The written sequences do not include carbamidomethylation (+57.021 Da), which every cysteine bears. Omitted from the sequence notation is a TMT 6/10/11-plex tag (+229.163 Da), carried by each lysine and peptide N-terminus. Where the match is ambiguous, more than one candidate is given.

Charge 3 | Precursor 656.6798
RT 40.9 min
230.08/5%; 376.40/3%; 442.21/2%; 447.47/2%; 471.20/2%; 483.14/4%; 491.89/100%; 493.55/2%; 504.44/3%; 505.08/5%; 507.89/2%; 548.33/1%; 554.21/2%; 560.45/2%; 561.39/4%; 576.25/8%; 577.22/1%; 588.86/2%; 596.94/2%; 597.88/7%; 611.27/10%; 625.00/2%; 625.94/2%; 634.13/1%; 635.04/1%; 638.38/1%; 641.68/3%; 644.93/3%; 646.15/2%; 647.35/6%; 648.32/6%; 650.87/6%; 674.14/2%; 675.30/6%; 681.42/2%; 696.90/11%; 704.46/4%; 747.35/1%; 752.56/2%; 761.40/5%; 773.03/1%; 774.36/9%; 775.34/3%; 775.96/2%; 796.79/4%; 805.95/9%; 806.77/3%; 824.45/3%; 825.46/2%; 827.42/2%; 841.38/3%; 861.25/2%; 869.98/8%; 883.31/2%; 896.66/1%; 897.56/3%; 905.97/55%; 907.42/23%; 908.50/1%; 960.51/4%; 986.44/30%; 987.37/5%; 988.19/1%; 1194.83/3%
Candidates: none found
Precursor neutral mass: 1967.018 Da

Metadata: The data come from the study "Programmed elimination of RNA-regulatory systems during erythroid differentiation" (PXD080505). The study covers Homo sapiens and Mus musculus. Sample conditions: material: sorted blood reticulocytes; method: TMT multiplexed, SPS-MS3 with FAIMS; fraction: BPRP fraction 12. Digest: trypsin. Fragmentation = CID. Fragment m/z values are accurate only to about 0.5.